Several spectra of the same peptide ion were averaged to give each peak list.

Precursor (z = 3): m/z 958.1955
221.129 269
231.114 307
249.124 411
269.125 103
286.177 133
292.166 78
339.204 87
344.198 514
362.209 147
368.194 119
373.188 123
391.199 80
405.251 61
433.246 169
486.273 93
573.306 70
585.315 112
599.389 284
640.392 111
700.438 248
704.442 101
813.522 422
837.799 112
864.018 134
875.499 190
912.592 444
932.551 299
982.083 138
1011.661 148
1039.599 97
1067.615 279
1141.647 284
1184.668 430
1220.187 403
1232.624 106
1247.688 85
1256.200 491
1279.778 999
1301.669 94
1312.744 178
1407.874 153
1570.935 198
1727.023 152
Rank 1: FTIAASFGN[+0.9840]VHGVYKPGNVVLTPTILR
Confidence in the match: 99%
Modifications: deamidation on N9 | Molecular formula: C134H210N34O36 | Calculated mass: 2871.5647 Da | Explained intensity: 82% | Taxon: Escherichia coli | Order taken from the database: F1-T2, A5-S6, F7-G8, G12-V13, P16-N18, P23-R27
Ions assigned: a2 221.129 | b2-H2O 231.114 | b2 249.124 | PGN internal 269.125 | TIA internal 286.177 | YK internal 292.166 | b3-H2O 344.198 | b3 362.209 | PGNV internal 368.194 | a4 405.251 | b4 433.246 | b5-H2O 486.273 | b6-H2O 573.306 | y5 599.389 | y12 2+ 640.392 | y6 700.438 | y13 2+ 704.442 | y7 813.522 | y24 3+ 837.799 | y16 2+ 864.018 | y25 3+ 875.499 | y8 912.592 | y17 2+ 932.551 | y18 2+ 982.083 | y9 1011.661 | y19 2+ 1039.599 | y21 2+ 1141.647 | y24-NH3 2+ 1247.688 | y24 2+ 1256.200 | y12 1279.778 | y25 2+ 1312.744 | y13 1407.874 | y14 1570.935 | y16 1727.023

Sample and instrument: Sampled organism(s): Escherichia coli. The fragmentation method was HCD.